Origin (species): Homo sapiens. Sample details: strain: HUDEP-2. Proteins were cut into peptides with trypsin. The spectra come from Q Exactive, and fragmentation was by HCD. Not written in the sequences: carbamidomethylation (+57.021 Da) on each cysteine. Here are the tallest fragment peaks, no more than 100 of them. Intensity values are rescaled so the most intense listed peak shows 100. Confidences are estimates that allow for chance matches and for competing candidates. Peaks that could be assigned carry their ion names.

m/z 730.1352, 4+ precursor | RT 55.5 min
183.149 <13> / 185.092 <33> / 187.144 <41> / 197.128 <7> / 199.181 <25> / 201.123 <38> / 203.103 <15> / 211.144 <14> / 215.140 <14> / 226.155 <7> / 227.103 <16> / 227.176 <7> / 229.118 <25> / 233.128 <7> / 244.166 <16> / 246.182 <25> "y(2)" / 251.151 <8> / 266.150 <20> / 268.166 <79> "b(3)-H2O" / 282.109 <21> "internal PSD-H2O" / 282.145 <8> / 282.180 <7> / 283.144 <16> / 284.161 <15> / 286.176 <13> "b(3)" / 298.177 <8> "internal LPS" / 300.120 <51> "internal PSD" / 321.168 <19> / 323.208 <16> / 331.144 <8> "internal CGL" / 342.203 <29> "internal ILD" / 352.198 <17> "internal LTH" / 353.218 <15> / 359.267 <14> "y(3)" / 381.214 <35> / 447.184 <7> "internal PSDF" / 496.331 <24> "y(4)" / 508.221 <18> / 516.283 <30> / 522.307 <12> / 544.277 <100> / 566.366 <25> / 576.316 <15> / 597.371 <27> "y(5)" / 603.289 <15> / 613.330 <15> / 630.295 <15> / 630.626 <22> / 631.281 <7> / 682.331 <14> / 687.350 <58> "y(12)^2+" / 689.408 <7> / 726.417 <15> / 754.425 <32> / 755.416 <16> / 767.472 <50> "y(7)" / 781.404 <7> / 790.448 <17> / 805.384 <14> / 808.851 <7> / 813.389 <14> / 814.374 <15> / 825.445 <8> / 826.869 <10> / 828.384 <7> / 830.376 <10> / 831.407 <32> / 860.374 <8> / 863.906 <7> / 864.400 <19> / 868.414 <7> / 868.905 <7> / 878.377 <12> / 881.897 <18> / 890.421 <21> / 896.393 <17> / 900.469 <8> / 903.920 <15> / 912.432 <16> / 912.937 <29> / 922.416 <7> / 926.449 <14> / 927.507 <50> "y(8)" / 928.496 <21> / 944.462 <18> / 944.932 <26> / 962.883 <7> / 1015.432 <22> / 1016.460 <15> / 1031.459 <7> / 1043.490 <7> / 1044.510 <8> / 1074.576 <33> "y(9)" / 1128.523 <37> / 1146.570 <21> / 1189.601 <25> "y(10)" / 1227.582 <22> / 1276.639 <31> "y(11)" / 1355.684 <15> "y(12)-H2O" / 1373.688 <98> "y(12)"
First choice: ATILDLSCNKLTTLPSDFCGLTHLVK
Conf.: 0.90
Mods: only the fixed ones; Chemical formula: C128H213N33O40S2; Monoisotopic mass: 2916.5089 Da; Precursor mass error: +1.0 ppm; Cleavages seen: 11 of 25; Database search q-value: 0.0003; Neutral mass: 2916.512 Da